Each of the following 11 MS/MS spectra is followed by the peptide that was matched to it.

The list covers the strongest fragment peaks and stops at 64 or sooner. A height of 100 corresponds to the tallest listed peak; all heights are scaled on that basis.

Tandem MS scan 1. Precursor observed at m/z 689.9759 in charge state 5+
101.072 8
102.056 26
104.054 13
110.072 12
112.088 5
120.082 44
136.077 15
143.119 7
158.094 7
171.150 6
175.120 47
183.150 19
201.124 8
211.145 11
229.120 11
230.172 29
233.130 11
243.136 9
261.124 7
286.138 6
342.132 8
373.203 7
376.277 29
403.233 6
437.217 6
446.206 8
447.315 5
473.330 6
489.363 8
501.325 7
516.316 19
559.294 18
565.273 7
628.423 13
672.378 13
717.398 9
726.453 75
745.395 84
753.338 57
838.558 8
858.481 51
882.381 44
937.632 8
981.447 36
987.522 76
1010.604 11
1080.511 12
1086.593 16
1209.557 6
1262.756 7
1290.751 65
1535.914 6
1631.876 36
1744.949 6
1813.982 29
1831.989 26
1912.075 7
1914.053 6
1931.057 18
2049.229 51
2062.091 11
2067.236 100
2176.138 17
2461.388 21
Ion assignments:
- 101.072: Q immonium
- 102.056: E immonium
- 104.054: M immonium
- 112.088: R-NH3 immonium
- 120.082: F immonium
- 136.077: Y immonium
- 158.094: y1-NH3
- 175.120: y1
- 230.172: intact tag
- 342.132: internal PED
- 403.233: y3
- 446.206: internal PYGQ
- 516.316: y4
- 559.294: b3
- 672.378: b4
- 726.453: y6
- 1010.604: y9
- 1262.756: a7
- 1290.751: b7
- 1631.876: b10
- 1744.949: b11
- 1813.982: b12-H2O
- 1831.989: b12
- 1931.057: b13
- 2062.091: b14
- 2176.138: b15
First choice: (+229.16)-DVDLFNK(+229.16)PEDISVMNPYGQVPILVER 99%
Precursor mass error: +1.8 ppm | Protein match: Glutathione S-transferase (sspA, Q0K6A8) | Protein's organism: Cupriavidus necator | Order not fixed by the main ion series: D1-D3, F5-K7, P8-D10, P16-Y17, G18-V20, P21-I22, V24-E25

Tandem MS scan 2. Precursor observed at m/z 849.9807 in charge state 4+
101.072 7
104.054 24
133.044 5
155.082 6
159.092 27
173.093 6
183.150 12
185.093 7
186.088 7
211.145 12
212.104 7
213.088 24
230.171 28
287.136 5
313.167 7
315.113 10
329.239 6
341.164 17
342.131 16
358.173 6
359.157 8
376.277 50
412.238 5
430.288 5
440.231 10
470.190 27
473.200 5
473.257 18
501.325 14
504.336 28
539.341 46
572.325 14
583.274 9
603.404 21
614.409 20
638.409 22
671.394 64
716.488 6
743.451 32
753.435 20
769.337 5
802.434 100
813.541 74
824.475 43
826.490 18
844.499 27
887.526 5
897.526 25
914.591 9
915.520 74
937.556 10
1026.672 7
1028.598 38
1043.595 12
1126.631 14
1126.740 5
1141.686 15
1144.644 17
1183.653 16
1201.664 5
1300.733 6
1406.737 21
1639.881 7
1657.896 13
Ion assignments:
- 101.072: Q immonium
- 133.044: C(cam) immonium
- 155.082: internal PG
- 159.092: W immonium
- 173.093: internal TA
- 183.150: internal PL-CO
- 186.088: internal AN
- 211.145: internal PL
- 230.171: intact tag
- 287.136: internal QTG
- 315.113: internal C(+57.02)PG
- 329.239: b1
- 341.164: internal PGW
- 358.173: internal AQTG
- 376.277: y1
- 430.288: b2
- 440.231: internal PGWV
- 501.325: b3
- 504.336: y2
- 603.404: y3
- 614.409: b4
- 716.488: y4
- 743.451: b5
- 813.541: y5
- 826.490: b6-H2O
- 844.499: b6
- 897.526: b7-H2O
- 914.591: y6
- 1043.595: b8
- 1126.631: b9-H2O
- 1126.740: y8
- 1144.644: b9
- 1183.653: b10-H2O
- 1201.664: b10
- 1300.733: b11
- 1639.881: b15-H2O
- 1657.896: b15
First choice: (+229.16)-VTALETAQTGVTANAIC(+57.02)PGWVLTPLVQK(+229.16) 99%
Precursor mass error: +1.3 ppm | Protein match: D-beta-hydroxybutyrate dehydrogenase (hbdH1, Q9X6U2) | Protein's organism: Cupriavidus necator | Order not fixed by the main ion series: A7-Q8, T12-A15, I16-W20, V21-L22

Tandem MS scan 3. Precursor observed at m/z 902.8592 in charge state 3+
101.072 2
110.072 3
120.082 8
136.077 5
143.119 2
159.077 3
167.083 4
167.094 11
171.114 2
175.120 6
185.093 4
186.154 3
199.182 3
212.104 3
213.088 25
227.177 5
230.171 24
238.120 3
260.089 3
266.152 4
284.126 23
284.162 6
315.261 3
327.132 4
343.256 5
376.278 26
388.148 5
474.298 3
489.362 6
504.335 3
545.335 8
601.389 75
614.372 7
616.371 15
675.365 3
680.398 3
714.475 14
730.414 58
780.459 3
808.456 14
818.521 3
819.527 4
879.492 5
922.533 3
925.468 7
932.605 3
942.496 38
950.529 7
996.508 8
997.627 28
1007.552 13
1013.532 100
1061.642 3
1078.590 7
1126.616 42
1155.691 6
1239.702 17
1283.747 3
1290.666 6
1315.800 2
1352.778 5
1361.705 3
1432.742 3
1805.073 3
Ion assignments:
- 101.072: Q immonium
- 159.077: internal GT
- 167.083: internal PS-H2O
- 185.093: internal PS
- 199.182: internal IL-CO
- 212.104: internal NP
- 213.088: internal PD
- 227.177: internal IL
- 230.171: intact tag
- 266.152: internal PSV-H2O
- 284.126: internal PDA
- 284.162: internal PSV
- 315.261: a1
- 327.132: internal NPD
- 343.256: b1
- 376.278: y1
- 474.298: b2
- 504.335: y2
- 545.335: b3
- 601.389: y3
- 616.371: b4
- 714.475: y4
- 730.414: b5
- 925.468: b7-NH3
- 942.496: b7
- 996.508: b8-NH3
- 997.627: y7
- 1013.532: b8
- 1126.616: b9
- 1155.691: y9
- 1239.702: b10
- 1283.747: y11
- 1352.778: b11
First choice: (+229.16)-LMAANPDAILIAGAGTPSVLPQK(+229.16) 99%
Precursor mass error: +0.1 ppm | Protein match: ABC transporter substrate-binding protein (H16_A3003, Q0K7E2) | Protein's organism: Cupriavidus necator | Order not fixed by the main ion series: P6-D7, G13-A14, G15-T16, P17-V19

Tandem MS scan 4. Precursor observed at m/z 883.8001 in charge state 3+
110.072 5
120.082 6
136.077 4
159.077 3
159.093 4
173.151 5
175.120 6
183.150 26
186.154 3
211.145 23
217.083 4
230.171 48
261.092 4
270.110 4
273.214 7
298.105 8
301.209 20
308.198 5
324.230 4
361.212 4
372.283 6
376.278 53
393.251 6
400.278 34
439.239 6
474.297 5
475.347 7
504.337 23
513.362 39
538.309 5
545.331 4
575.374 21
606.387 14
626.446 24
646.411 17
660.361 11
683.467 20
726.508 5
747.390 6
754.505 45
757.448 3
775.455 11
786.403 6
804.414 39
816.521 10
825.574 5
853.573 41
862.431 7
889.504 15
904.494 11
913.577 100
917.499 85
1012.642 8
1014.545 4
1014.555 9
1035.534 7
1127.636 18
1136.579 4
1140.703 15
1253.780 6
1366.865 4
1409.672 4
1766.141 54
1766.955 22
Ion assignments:
- 230.171: intact tag
- 324.230: internal LPI
- 361.212: b1
- 376.278: y1
- 474.297: b2
- 504.337: y2
- 545.331: b3
- 575.374: y3
- 646.411: y4
- 660.361: b4
- 747.390: b5
- 757.448: y5-H2O
- 775.455: y5
- 786.403: b6-H2O
- 804.414: b6
- 889.504: a7
- 904.494: y6
- 917.499: b7
- 1014.545: b8
- 1035.534: y7
- 1127.636: b9
- 1136.579: y8
- 1409.672: y11
First choice: (+229.16)-MLADSGLPIISADTMEEAAQK(+229.16) 99%
Precursor mass error: -0.8 ppm | Protein match: Succinate--CoA ligase [ADP-forming] subunit beta (sucC, Q0KE75) | Protein's organism: Cupriavidus necator | Order not fixed by the main ion series: S11-D13

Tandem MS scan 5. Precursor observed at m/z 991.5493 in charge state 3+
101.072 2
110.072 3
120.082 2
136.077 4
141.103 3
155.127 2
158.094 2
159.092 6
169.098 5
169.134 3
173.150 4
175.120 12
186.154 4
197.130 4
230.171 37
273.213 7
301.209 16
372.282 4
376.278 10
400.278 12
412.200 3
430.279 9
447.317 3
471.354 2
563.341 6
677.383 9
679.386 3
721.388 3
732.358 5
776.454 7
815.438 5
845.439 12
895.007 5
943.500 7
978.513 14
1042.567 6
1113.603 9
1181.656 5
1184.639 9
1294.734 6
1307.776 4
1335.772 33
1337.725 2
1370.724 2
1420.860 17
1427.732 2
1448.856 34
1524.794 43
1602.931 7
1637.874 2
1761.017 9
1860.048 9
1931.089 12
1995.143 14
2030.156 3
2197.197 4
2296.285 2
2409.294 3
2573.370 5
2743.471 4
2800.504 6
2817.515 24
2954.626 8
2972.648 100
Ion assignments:
- 101.072: Q immonium
- 136.077: Y immonium
- 158.094: y1-NH3
- 159.092: W immonium
- 175.120: y1
- 230.171: intact tag
- 273.213: a1
- 301.209: b1
- 372.282: a2
- 400.278: b2
- 412.200: internal PGWA
- 430.279: y4
- 471.354: internal K(+229.16)L
- 563.341: b3
- 677.383: b4
- 776.454: b5
- 815.438: y8
- 895.007: b12++
- 943.500: y9
- 978.513: b7
- 1042.567: y10
- 1113.603: y11
- 1184.639: y12
- 1307.776: a8
- 1335.772: b8
- 1370.724: y13
- 1420.860: a9
- 1427.732: y14
- 1448.856: b9
- 1524.794: y15
- 1602.931: b11
- 1637.874: y16
- 1860.048: b13
- 1931.089: b14
- 1995.143: y17
- 2030.156: b15
- 2197.197: y19
- 2296.285: y20
- 2573.370: y22
- 2972.648: precursor
First choice: (+229.16)-AVYNVSDK(+229.16)LPGWAAVQANAEALAR 99%
Precursor mass error: -0.8 ppm | Protein match: Probable fructose-bisphosphate aldolase class 1 (fbaB, Q0K4J5) | Protein's organism: Cupriavidus necator | Order not fixed by the main ion series: S6-D7, A17-E20, A21-A23

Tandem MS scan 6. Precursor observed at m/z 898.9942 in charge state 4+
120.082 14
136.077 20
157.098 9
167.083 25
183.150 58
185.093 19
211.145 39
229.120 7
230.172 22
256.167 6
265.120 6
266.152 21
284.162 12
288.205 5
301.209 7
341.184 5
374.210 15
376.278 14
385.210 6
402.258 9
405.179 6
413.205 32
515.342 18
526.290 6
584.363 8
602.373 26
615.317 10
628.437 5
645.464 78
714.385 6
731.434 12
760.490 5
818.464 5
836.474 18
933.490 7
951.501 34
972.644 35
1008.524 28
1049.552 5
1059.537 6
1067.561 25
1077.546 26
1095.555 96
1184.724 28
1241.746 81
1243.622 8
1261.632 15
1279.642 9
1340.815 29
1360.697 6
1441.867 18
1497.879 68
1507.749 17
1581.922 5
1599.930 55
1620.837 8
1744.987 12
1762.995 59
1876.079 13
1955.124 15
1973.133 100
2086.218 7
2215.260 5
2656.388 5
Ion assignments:
- 120.082: F immonium
- 136.077: Y immonium
- 157.098: internal VG
- 167.083: internal SP-H2O
- 183.150: internal LP-CO
- 185.093: internal SP
- 211.145: internal LP
- 229.120: internal VE
- 230.172: intact tag
- 265.120: internal YT
- 266.152: internal PSV-H2O
- 284.162: internal PSV
- 301.209: b1
- 374.210: internal PIY
- 376.278: y1
- 402.258: b2
- 413.205: internal PSVE
- 515.342: b3
- 526.290: internal PSVEL
- 584.363: b4-H2O
- 602.373: b4
- 628.437: y3-NH3
- 645.464: y3
- 731.434: b5-H2O
- 760.490: y4
- 818.464: b6-H2O
- 836.474: b6
- 933.490: b7-H2O
- 951.501: b7
- 972.644: y6
- 1008.524: b8
- 1067.561: a9
- 1077.546: b9-H2O
- 1095.555: b9
- 1184.724: y8
- 1241.746: y9
- 1261.632: b11-H2O
- 1279.642: b11
- 1340.815: y10
- 1360.697: b12-H2O
- 1441.867: y11
- 1507.749: b13
- 1581.922: y13-H2O
- 1599.930: y13
- 1620.837: b14
- 1744.987: y14-H2O
- 1762.995: y14
- 1876.079: y15
- 1955.124: y16-H2O
- 1973.133: y16
- 2086.218: y17
- 2215.260: y18
First choice: (+229.16)-ATLSFSDGSPSVELPIYTGTVGPDVIDIRK(+229.16) 99%
Precursor mass error: +1.0 ppm | Protein match: Citrate synthase (cisY, Q0K8G2) | Protein's organism: Cupriavidus necator | Order not fixed by the main ion series: F5-S6, P10-S11, T18-G19, P23-D24, V25-I26, I28-R29

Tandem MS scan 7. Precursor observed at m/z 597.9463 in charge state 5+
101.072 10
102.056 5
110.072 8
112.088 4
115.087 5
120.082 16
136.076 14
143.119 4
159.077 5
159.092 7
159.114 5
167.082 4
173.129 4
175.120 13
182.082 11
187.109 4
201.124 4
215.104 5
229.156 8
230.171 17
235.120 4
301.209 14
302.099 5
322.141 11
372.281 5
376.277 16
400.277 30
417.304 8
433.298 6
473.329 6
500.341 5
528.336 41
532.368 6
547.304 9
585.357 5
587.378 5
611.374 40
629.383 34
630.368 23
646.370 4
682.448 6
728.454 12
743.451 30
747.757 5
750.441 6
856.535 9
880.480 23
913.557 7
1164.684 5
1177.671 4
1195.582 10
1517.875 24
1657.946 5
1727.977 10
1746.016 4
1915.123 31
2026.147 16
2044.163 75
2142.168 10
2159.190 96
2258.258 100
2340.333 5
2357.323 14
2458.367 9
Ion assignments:
- 101.072: Q immonium
- 102.056: E immonium
- 110.072: H immonium
- 112.088: R-NH3 immonium
- 173.129: internal TV-CO
- 175.120: y1
- 187.109: internal VD-CO
- 201.124: internal TV
- 215.104: internal VD
- 230.171: intact tag
- 235.120: internal PH
- 301.209: b1
- 302.099: internal DEG
- 372.281: a2
- 400.277: b2
- 500.341: a3
- 528.336: b3
- 547.304: y4
- 611.374: b4-H2O
- 629.383: b4
- 646.370: y5
- 728.454: b5
- 750.441: y13-H2O++
- 880.480: y7
- 1517.875: y13
- 1727.977: y15-NH3
- 1915.123: y17
- 2026.147: y18-H2O
- 2044.163: y18
- 2142.168: y19-NH3
- 2159.190: y19
- 2258.258: y20
- 2340.333: b20
- 2357.323: y21
- 2458.367: y22
First choice: (+229.16)-AVQTVVDEGLARPTLIGRPHVIQMR 99%
Precursor mass error: +1.4 ppm | Protein match: Malic enzyme (NADP) (maeB, Q0KCX7) | Protein's organism: Cupriavidus necator | Order not fixed by the main ion series: G9-R12, P13-R18, P19-H20, I22-M24

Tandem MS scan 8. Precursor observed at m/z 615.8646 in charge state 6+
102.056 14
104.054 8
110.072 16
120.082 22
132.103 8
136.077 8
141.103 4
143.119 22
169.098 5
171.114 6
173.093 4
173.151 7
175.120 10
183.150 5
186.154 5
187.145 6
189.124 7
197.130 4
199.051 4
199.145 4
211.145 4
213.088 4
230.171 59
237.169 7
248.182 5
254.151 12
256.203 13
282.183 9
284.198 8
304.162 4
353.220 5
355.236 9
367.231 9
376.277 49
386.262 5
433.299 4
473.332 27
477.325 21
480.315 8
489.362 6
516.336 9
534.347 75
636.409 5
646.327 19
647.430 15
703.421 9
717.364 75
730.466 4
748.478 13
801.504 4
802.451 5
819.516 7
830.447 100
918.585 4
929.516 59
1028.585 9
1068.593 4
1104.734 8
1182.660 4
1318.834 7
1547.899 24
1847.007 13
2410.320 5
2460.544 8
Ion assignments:
- 102.056: E immonium
- 110.072: H immonium
- 120.082: F immonium
- 230.171: intact tag
- 237.169: y2++
- 367.231: b1
- 376.277: y1
- 473.332: y2
- 480.315: b2
- 1104.734: b6
- 1318.834: b8
- 1547.899: b10
First choice: (+229.16)-HLPGIK(+229.16)VDNDLVSDNEGALK(+229.16)FPAVPK(+229.16) 90%
Precursor mass error: +3.0 ppm | Protein match: Dihydrolipoyl dehydrogenase (odhL, P52992) | Protein's organism: Cupriavidus necator | Order not fixed by the main ion series: P3-K6, V7-D8, N9-D10, L11-V24

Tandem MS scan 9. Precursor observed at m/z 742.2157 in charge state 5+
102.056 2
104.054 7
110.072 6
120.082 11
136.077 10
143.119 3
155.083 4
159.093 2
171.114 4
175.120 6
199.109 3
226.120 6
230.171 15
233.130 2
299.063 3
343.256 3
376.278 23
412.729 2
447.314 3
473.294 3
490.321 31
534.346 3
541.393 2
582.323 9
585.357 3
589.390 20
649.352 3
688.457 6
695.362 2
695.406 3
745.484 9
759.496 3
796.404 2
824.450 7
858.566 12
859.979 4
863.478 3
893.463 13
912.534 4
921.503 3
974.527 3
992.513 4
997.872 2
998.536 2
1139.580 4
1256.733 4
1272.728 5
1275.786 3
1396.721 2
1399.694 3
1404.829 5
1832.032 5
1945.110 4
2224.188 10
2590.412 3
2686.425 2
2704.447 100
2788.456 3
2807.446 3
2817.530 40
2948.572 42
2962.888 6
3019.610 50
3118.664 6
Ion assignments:
- 102.056: E immonium
- 104.054: M immonium
- 136.077: Y immonium
- 143.119: internal AV-CO
- 171.114: internal AV
- 230.171: intact tag
- 376.278: y1
- 473.294: y2-NH3
- 490.321: y2
- 589.390: y3
- 649.352: b4
- 688.457: y4
- 759.496: y5
- 859.979: b12++
- 1275.786: b8
- 1404.829: b9
- 1832.032: b13
- 1945.110: b14
- 2686.425: b20-H2O
- 2704.447: b20
- 2817.530: b21
- 2948.572: b22
- 3019.610: b23
- 3118.664: b24
First choice: (+229.16)-YAGQAVK(+229.16)VEGQELLVMREEDIMAVVNK(+229.16) 99%
Precursor mass error: +0.4 ppm | Protein match: Co-chaperonin GroES (groES, Q0KDR8) | Protein's organism: Cupriavidus necator | Order not fixed by the main ion series: Y1-Q4, A5-V8, G10-E12, V15-D20

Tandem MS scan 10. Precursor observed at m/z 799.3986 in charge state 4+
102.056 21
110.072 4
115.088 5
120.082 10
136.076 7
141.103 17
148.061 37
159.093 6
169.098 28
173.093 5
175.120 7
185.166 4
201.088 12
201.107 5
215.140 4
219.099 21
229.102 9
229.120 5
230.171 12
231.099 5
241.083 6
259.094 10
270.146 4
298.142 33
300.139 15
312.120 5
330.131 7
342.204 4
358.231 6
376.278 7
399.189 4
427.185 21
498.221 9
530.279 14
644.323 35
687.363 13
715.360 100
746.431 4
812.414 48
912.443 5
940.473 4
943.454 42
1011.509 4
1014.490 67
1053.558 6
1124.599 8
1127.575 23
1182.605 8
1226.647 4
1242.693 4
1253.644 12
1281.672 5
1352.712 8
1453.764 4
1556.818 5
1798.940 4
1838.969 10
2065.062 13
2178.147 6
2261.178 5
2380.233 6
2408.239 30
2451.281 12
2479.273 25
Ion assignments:
- 102.056: E immonium
- 141.103: internal AP-CO
- 148.061: y1
- 169.098: internal AP
- 201.088: y2-H2O
- 201.107: internal PM-CO
- 215.140: internal IT
- 219.099: y2
- 229.102: internal PM
- 229.120: internal VE
- 230.171: intact tag
- 231.099: internal TE
- 241.083: internal EE-H2O
- 259.094: internal EE
- 298.142: internal EAP
- 300.139: internal APM
- 312.120: internal AEE-H2O
- 330.131: internal AEE
- 342.204: internal LVE
- 358.231: b1
- 399.189: internal TEAP
- 427.185: internal PAEE
- 498.221: internal PAEEA
- 530.279: b3
- 644.323: b4
- 687.363: a5
- 715.360: b5
- 812.414: b6
- 943.454: b7
- 1014.490: b8
- 1127.575: b9
- 1226.647: b10
- 1838.969: b15
- 2065.062: b17
- 2178.147: b18
- 2261.178: b19-H2O
- 2380.233: a20
- 2408.239: b20
- 2451.281: a21
- 2479.273: b21
First choice: (+229.16)-QGDNAPMALVELVDRPEITEAPAEEAAE 99%
Precursor mass error: +0.0 ppm | Protein match: Large ribosomal subunit protein bL17 (rplQ, Q0K646) | Protein's organism: Cupriavidus necator | Order not fixed by the main ion series: G2-D3, E11-R15, P16-E17, T19-E20, P22-A26

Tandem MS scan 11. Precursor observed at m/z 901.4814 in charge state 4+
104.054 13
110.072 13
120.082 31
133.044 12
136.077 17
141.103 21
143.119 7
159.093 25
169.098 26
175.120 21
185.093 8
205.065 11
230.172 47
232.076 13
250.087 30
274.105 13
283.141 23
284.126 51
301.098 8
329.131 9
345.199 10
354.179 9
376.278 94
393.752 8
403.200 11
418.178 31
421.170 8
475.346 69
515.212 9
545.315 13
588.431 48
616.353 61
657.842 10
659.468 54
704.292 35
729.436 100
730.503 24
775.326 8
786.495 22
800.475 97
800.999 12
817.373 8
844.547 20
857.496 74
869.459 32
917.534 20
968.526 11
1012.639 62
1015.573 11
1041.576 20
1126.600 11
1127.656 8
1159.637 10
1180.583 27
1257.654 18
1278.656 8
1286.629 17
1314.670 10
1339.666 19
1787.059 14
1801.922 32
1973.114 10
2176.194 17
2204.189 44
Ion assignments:
- 104.054: M immonium
- 120.082: F immonium
- 141.103: internal PA-CO
- 169.098: internal PA
- 185.093: internal PS
- 205.065: internal GM(+15.99)
- 230.172: intact tag
- 274.105: internal SEG
- 283.141: internal PAN
- 284.126: internal PAD
- 345.199: b1
- 354.179: internal PANA
- 376.278: y1
- 421.170: internal ADFS
- 475.346: y2
- 545.315: b3
- 588.431: y3
- 616.353: b4
- 659.468: y4
- 729.436: b5
- 730.503: y5
- 800.475: b6
- 844.547: y6
- 857.496: b7
- 1012.639: y8
- 1041.576: b9
- 1127.656: y9
- 1257.654: b11
- 1314.670: b12
First choice: (+229.16)-DVTAIAGPSSEGM(+15.99)LVTLPADFSADPANAALVK(+229.16) 98%
Precursor mass error: +0.3 ppm | Protein match: ABC-type transporter, periplasmic component: HAAT family (livK1, Q0K8G3) | Protein's organism: Cupriavidus necator | Order not fixed by the main ion series: V2-T3, P8-S9, S10-E11, M13-A23, P25-A26

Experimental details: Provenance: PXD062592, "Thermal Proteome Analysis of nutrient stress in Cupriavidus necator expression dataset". This one is from Cupriavidus necator H16. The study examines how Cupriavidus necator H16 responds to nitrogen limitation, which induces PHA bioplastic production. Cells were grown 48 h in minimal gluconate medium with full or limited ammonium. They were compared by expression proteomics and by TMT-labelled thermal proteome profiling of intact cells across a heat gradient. The proteins underwent trypsin digestion. MS instrument: Q Exactive. The peak lists were processed by MaxQuant, which moves fragments of known charge to their 1+ m/z.